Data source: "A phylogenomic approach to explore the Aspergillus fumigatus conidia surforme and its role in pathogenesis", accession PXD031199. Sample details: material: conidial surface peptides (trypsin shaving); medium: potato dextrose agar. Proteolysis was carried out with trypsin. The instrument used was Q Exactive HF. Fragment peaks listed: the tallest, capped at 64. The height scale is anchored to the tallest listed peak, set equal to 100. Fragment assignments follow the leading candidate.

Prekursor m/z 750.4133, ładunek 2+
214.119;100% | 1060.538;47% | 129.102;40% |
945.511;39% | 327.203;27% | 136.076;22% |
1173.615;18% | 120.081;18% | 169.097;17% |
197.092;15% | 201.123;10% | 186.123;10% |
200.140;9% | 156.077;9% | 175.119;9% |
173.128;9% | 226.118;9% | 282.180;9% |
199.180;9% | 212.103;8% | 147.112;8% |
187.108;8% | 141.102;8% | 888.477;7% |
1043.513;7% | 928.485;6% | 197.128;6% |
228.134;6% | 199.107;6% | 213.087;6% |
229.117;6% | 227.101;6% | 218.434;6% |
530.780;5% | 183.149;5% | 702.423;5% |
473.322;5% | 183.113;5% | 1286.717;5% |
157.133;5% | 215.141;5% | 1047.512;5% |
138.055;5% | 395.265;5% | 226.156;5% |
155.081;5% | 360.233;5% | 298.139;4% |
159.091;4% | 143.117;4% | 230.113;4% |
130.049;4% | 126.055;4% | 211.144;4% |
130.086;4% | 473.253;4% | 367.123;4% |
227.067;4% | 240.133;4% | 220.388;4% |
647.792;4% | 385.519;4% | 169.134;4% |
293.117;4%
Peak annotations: {"y1 +K": 147.112, "y3 +RG": 360.233, "y4 +L": 473.322, "y6 +QT": 702.423, "y8 +GE": 888.477, "y9 +G": 945.511, "y9++": 473.253, "y10 +D": 1060.538, "y10++": 530.780, "y11 +L": 1173.615, "y12 +L": 1286.717, "b2 +VN": 214.119, "b3 +L": 327.203, "y1-H2O": 129.102, "y1-NH3": 130.086, "y2-NH3": 187.108, "y9-NH3": 928.485, "y10-NH3": 1043.513, "b2-NH3": 197.092, "a2": 186.123, "internal-TL-H2O": 197.128, "internal-NL-CO": 200.140, "internal-LD-CO": 201.123, "internal-QT-H2O": 212.103, "internal-TL": 215.141, "internal-NL": 228.134, "internal-LD": 229.117, "internal-QT": 230.113}
Proposed peptide: VNLLDGGEQTLRGK, confident
Modified residues: none
Elemental formula: C63H110N20O22
Theoretical neutral mass: 1498.8104 Da
Precursor error: +1.1 ppm
Share of listed intensity explained: 64%